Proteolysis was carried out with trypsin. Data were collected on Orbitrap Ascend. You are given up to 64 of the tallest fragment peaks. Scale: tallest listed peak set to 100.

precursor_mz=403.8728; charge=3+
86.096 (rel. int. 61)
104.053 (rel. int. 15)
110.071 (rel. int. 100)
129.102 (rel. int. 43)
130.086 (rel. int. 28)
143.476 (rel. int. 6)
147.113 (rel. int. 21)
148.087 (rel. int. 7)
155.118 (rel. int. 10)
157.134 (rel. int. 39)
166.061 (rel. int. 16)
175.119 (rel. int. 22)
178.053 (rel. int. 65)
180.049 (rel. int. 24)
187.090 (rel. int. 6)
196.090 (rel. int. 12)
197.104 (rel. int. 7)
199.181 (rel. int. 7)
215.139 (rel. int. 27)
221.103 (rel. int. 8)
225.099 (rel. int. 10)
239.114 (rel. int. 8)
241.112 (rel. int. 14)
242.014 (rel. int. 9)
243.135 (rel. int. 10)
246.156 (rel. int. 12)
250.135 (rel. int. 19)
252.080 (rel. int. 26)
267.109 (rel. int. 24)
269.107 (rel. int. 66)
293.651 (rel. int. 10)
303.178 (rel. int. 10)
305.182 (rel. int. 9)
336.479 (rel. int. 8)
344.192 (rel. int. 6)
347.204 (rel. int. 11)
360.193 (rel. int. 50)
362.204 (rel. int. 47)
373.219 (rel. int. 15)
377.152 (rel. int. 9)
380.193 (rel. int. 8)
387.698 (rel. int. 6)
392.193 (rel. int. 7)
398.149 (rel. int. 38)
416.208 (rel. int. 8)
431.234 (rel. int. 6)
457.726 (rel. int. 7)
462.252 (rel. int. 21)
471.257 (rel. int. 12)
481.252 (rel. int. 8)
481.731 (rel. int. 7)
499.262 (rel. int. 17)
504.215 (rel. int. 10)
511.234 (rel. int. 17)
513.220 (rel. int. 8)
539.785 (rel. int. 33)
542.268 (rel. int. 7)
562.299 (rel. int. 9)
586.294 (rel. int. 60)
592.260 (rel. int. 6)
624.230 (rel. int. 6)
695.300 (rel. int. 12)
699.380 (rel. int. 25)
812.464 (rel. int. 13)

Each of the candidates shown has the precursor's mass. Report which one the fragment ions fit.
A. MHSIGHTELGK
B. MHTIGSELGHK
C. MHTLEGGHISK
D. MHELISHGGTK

Candidate D. The matched b and y ions number 4 for A, 4 for B, 4 for C and 15 for D.

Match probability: 0.99
Ions assigned: y1 at 147.113 | y3 at 305.182 | y4 at 362.204 | y5 at 499.262 | y5(2+) at 250.135 | y6 at 586.294 | y6(2+) at 293.651 | y7 at 699.380 | y8 at 812.464 | y9(2+) at 471.257 | y10(2+) at 539.785 | y10(3+) at 360.193 | b2 at 269.107 | b3 at 398.149 | b4 at 511.234 | b9(2+) at 481.731 | y1-18 at 129.102 | y1-17 at 130.086 | y4-18 at 344.192 | y5-18 at 481.252 | y9-18(2+) at 462.252 | a2 at 241.112 | internal SH-28 at 197.104 | internal EL-28 at 215.139 | internal SH at 225.099 | internal HE-28 at 239.114 | internal EL at 243.135 | internal HE at 267.109 | internal HEL at 380.193 | immonium L/I at 86.096 | immonium M at 104.053 | immonium H at 110.071